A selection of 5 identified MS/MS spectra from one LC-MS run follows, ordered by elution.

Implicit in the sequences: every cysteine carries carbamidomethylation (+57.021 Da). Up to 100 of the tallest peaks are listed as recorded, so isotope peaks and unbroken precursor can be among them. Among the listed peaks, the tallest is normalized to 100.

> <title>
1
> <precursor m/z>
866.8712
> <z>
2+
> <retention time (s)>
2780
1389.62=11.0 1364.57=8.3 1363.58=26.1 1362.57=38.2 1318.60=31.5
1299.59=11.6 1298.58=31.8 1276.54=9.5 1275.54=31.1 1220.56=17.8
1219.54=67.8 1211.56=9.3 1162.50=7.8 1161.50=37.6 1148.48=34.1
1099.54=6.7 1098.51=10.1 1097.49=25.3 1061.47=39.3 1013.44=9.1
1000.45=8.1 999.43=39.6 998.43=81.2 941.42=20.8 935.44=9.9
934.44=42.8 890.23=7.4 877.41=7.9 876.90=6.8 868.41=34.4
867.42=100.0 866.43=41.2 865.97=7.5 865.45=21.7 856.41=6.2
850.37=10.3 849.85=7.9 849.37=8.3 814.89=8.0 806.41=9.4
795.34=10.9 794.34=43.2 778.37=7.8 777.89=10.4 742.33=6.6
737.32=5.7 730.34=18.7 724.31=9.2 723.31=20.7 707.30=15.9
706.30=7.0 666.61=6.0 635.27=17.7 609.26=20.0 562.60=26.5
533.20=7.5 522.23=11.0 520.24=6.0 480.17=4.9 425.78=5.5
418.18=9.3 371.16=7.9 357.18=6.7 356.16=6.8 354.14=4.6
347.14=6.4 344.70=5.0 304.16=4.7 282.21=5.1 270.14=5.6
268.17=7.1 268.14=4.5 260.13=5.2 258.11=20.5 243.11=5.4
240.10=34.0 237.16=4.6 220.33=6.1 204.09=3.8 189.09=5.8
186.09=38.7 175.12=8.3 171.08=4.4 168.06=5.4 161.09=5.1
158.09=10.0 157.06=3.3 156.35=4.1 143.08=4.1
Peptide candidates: {"NAGQSNYGFANSAM[+15.9949]ER": 0.99}
Ions assigned:
m/z 158.09: a2
m/z 175.12: y1
m/z 186.09: b2
m/z 243.11: b3
m/z 304.16: y2
m/z 354.14: b4-NH3
m/z 371.16: b4
m/z 522.23: y4
m/z 609.26: y5
m/z 723.31: y6
m/z 724.31: y6+i
m/z 730.34: y7-CH4SO
m/z 794.34: y7
m/z 877.41: y8-CH4SO
m/z 934.44: y9-CH4SO
m/z 935.44: y9-CH4SO+i
m/z 941.42: y8
m/z 998.43: y9
m/z 999.43: y9+i
m/z 1161.50: y10
m/z 1162.50: y10+i
m/z 1275.54: y11
m/z 1276.54: y11+i
m/z 1298.58: y12-CH4SO
m/z 1362.57: y12
m/z 1363.58: y12+i
m/z 1364.57: y12+2i

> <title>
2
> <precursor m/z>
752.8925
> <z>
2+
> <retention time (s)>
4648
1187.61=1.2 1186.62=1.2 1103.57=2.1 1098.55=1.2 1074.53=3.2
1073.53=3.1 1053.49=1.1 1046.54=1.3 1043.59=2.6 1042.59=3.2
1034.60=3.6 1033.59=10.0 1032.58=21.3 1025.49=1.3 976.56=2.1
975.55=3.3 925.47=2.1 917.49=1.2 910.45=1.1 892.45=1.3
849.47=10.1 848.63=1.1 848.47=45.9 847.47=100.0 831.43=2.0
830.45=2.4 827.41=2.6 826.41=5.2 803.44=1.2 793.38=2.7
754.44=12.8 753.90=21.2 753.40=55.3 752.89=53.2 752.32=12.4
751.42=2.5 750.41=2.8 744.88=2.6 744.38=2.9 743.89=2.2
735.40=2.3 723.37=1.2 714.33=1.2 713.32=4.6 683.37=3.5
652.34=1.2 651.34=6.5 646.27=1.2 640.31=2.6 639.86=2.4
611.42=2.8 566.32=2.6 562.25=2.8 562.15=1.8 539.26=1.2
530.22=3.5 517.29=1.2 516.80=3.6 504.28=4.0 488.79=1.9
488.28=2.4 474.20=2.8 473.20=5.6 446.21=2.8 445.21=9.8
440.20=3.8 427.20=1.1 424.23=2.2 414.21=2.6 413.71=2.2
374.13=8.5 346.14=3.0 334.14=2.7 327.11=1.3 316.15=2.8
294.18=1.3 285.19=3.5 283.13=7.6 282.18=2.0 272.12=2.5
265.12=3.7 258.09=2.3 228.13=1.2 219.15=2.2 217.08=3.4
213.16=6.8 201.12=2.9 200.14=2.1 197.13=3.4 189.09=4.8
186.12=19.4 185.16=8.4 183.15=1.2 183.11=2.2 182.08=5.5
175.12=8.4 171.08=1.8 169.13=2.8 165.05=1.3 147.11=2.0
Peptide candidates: {"[-17.0265]-QDFVGKPVFTVER": 0.99}
Ions assigned:
m/z 169.13: int(PV-CO)
m/z 175.12: y1
m/z 183.11: int(TV-H2O)
m/z 186.12: int(GK)
m/z 197.13: int(PV)
m/z 201.12: int(TV)
m/z 285.19: int(VGK)
m/z 346.14: a3
m/z 374.13: b3
m/z 424.23: y7²⁺
m/z 445.21: a4
m/z 446.21: a4+i
m/z 473.20: b4
m/z 474.20: b4+i
m/z 488.28: y8²⁺
m/z 488.79: y8²⁺+i
m/z 504.28: y4
m/z 516.80: y9²⁺
m/z 530.22: b5
m/z 566.32: y10²⁺
m/z 639.86: y11²⁺
m/z 640.31: b6-H2O
m/z 651.34: y5
m/z 652.34: y5+i
m/z 743.89: parent-H2O²⁺
m/z 744.38: parent-NH3²⁺
m/z 750.41: y6
m/z 751.42: y6+i
m/z 752.89: parent²⁺
m/z 753.40: parent²⁺+i
m/z 753.90: parent²⁺+2i
m/z 830.45: y7-NH3
m/z 847.47: y7
m/z 848.47: y7+i
m/z 849.47: y7+2i
m/z 975.55: y8
m/z 976.56: y8+i
m/z 1032.58: y9
m/z 1033.59: y9+i
m/z 1034.60: y9+2i

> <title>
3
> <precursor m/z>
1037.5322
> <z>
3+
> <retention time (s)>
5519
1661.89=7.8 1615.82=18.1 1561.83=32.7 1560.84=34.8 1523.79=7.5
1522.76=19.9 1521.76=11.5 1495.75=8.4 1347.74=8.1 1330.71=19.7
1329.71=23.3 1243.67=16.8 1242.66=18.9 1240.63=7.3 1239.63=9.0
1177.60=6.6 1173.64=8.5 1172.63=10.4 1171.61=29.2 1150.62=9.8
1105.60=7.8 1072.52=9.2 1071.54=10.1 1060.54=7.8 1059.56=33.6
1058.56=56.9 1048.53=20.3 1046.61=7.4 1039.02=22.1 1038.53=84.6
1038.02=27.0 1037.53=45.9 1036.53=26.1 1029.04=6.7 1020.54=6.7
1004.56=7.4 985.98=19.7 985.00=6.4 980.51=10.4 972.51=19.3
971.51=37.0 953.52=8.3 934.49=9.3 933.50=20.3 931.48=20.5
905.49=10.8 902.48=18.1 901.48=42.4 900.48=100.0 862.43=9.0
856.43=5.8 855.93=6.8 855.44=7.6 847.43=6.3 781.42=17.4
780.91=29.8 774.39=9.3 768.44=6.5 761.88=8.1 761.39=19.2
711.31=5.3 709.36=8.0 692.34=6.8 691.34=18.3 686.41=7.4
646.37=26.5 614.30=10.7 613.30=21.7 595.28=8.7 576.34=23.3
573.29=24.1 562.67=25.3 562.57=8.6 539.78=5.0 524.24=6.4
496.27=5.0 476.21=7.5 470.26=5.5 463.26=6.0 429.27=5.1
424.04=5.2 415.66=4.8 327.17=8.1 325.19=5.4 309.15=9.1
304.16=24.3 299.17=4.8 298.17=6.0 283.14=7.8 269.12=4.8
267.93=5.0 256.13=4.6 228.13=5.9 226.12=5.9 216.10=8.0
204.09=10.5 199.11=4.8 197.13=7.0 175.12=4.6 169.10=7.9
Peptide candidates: {"SQPTQAPTQSNQLINTASALSAPTLLGDER selected as M+1": 0.90}
Ions assigned:
m/z 175.12: y1
m/z 216.10: b2
m/z 256.13: int(SAP)
m/z 304.16: y2
m/z 309.15: int(QPT-H2O)
m/z 327.17: int(QPT)
m/z 476.21: y4
m/z 524.24: b5-H2O
m/z 595.28: b6-H2O
m/z 613.30: b6
m/z 614.30: b6+i
m/z 900.48: y8
m/z 901.48: y8+i
m/z 902.48: y8+2i
m/z 953.52: y9-H2O
m/z 971.51: y9
m/z 972.51: y9+i
m/z 1058.56: y10
m/z 1059.56: y10+i
m/z 1171.61: y11
m/z 1242.66: y12
m/z 1243.67: y12+i
m/z 1329.71: y13
m/z 1330.71: y13+i
m/z 1615.82: y16

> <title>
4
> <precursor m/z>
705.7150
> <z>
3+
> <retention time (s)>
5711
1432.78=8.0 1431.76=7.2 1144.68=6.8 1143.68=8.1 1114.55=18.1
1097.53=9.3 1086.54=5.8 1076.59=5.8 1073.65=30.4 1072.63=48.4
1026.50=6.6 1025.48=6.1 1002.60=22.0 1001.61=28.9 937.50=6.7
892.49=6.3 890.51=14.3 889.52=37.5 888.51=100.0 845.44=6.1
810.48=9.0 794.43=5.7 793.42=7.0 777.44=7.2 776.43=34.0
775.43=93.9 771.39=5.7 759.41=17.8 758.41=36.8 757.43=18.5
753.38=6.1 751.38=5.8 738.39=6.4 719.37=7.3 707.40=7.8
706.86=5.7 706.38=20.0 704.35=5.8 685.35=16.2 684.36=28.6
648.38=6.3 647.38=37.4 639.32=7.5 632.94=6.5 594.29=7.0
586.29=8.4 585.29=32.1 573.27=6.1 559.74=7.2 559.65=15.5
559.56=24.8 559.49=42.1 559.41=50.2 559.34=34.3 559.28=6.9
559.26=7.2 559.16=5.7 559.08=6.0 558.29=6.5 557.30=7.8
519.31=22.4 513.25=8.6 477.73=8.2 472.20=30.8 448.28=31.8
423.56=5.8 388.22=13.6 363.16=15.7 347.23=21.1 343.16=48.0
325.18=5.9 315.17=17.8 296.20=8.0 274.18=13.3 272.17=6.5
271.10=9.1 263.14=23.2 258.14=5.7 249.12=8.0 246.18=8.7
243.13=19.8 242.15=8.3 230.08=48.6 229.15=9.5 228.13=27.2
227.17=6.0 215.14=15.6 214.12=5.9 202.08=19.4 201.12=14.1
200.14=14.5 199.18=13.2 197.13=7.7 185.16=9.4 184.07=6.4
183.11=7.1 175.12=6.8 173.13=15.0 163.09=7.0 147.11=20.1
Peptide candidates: {"NDIELVSNSAALIQQATTVK": 0.99}
Ions assigned:
m/z 147.11: y1
m/z 173.13: int(TV-CO)
m/z 183.11: int(TV-H2O)
m/z 199.18: int(LI-CO)
m/z 201.12: int(TV)
m/z 202.08: a2
m/z 215.14: int(IE-CO)
m/z 227.17: int(LI)
m/z 229.15: y2-NH3
m/z 230.08: b2
m/z 242.15: int(IQ)
m/z 243.13: int(IE)
m/z 246.18: y2
m/z 315.17: a3
m/z 343.16: b3
m/z 347.23: y3
m/z 388.22: y7²⁺
m/z 448.28: y4
m/z 472.20: b4
m/z 519.31: y5
m/z 585.29: b5
m/z 586.29: b5+i
m/z 647.38: y6
m/z 648.38: y6+i
m/z 684.36: b6
m/z 707.40: y14-H2O²⁺
m/z 753.38: b7-H2O
m/z 757.43: y7-H2O
m/z 758.41: y7-NH3
m/z 759.41: y7-NH3+i
m/z 771.39: b7
m/z 775.43: y7
m/z 776.43: y7+i
m/z 777.44: y7+2i
m/z 888.51: y8
m/z 889.52: y8+i
m/z 1001.61: y9
m/z 1025.48: b10-H2O
m/z 1072.63: y10
m/z 1086.54: a11
m/z 1114.55: b11
m/z 1143.68: y11
m/z 1144.68: y11+i
m/z 1431.76: y14
m/z 1432.78: y14+i

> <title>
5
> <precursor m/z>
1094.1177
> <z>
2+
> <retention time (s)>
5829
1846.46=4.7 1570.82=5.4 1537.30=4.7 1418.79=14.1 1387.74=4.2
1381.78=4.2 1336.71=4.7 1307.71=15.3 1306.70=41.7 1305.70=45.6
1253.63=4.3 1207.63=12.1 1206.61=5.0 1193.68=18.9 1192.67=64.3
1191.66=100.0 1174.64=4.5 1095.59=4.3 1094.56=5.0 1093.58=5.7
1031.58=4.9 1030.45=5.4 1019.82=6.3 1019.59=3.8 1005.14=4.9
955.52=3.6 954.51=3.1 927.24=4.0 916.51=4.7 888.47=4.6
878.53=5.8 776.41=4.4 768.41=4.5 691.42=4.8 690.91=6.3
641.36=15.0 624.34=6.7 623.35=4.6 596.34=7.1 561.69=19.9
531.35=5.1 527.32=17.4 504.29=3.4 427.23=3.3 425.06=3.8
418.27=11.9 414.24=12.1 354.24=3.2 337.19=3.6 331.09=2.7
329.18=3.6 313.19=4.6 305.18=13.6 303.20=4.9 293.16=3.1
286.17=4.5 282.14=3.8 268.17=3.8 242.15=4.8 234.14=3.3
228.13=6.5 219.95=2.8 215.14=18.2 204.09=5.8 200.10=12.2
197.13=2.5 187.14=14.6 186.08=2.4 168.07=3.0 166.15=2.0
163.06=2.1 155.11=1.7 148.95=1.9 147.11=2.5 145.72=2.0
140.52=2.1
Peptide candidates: {"[+43.0058]-IAKTLAQLNPESSLFIIASK": 0.90}
Ions assigned:
m/z 147.11: y1
m/z 187.14: int(TL-CO)
m/z 197.13: int(TL-H2O)
m/z 200.10: int(AQ)
m/z 215.14: int(TL)
m/z 228.13: b2
m/z 234.14: y2
m/z 242.15: int(QL)
m/z 268.17: int(TLA-H2O)
m/z 286.17: int(TLA)
m/z 305.18: y3
m/z 313.19: int(LAQ)
m/z 414.24: int(TLAQ)
m/z 418.27: y4
m/z 427.23: int(AQLN)
m/z 531.35: y5
m/z 596.34: y11²⁺
m/z 878.53: y8
m/z 916.51: y17²⁺
m/z 1174.64: y11-NH3
m/z 1191.66: y11
m/z 1192.67: y11+i
m/z 1193.68: y11+2i
m/z 1305.70: y12
m/z 1306.70: y12+i
m/z 1307.71: y12+2i
m/z 1418.79: y13

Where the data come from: Sample from Homo sapiens. The sample: strain: NB4; material: cells; medium: RPMI-1640; method: label-free nanoLC-MS/MS, Q Exactive, Top10 HCD. Fragmentation type: HCD.